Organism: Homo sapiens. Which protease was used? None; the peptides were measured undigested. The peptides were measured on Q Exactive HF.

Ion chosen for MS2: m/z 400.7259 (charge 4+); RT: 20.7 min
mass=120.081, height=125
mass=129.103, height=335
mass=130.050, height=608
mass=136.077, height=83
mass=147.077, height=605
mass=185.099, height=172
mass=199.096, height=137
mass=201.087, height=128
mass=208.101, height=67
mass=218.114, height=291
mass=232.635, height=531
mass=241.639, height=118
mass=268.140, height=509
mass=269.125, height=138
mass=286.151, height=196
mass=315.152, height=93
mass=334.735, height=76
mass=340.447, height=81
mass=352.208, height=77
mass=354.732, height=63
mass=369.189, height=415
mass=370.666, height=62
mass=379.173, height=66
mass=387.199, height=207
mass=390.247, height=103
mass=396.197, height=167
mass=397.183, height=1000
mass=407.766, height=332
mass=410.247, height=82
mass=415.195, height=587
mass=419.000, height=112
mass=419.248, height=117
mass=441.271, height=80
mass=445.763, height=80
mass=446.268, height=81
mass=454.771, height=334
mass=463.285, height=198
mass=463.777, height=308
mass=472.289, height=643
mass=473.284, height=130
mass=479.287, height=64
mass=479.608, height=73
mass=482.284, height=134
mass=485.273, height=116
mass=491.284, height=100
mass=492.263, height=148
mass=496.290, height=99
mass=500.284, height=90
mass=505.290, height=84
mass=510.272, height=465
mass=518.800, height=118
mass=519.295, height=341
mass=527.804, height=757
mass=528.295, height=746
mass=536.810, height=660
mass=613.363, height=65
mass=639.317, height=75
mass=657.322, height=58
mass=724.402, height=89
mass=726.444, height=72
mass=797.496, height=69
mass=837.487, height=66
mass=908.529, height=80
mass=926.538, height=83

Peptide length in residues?
The peptide has 13 residues.

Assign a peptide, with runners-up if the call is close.
ERELEEARKKLAQ, 99%

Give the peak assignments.
y1-NH3 130.05
y1 147.08
b3-H2O(2+) 199.10
y2-NH3 201.09
b3(2+) 208.10
y2 218.11
b2-H2O 268.14
b2-NH3 269.13
b2 286.15
a3 387.20
b3-H2O 397.18
y7(2+) 407.77
b3 415.20
y8-H2O(2+) 463.29
y8-NH3(2+) 463.78
y8(2+) 472.29
b12(3+) 485.27
b4-H2O 510.27
y9-H2O(2+) 527.80
y9-NH3(2+) 528.30
y9(2+) 536.81
b5-H2O 639.32
b5 657.32
y7-NH3 797.50
y8-NH3 926.54

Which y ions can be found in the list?
y1, y2, y7, y8 and y9.

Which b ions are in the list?
b2, b3, b5 and b12.

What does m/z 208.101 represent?
m/z 208.101 is identified as b3(2+), representing the first 3 residues (ERE), charge 2+.